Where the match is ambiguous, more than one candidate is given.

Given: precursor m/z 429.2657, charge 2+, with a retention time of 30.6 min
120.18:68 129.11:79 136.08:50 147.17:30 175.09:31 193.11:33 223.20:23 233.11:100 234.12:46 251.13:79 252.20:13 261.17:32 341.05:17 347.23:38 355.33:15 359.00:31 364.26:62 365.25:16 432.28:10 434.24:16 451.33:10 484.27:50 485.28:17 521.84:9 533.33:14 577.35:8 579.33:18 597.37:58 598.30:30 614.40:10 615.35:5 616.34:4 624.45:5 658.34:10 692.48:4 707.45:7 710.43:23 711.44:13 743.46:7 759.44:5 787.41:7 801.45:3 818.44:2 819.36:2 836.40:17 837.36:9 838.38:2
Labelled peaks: y1+ +K (147.17) | y3+ +LS (347.23) | y4+ +H (484.27) | y5+ +I (597.37) | y6+ +L (710.43) | b2+ +FL (261.17) | b5+ +IHL (624.45) | b6+ +S (711.44) | y1-H2O+ (129.11) | y5-H2O+ (579.33) | y6-H2O+ (692.48) | a2+ (233.11) | y4+ M+1 (485.28) | y5+ M+1 (598.30)
Shortlist:
1. FLIHLSK	confident
Error: -0.3 ppm
Backbone bonds with an ion: 6 of 6
Protein match: Fanconi anemia group I protein (FANCI, Q9NVI1)
Location: 1263-1269
Neutral mass: 856.517 Da

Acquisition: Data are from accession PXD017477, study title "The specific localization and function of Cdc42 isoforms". Species sampled: Homo sapiens. Conditions of this sample: strain: HEK; material: cell lysate; extract: GFP-Trap immunoprecipitation, on-bead trypsin/LysC digest; time: 2 days after transfection. Protease: trypsin. These are HCD spectra acquired on Orbitrap Fusion. Fragment tolerance: 0.5 m/z.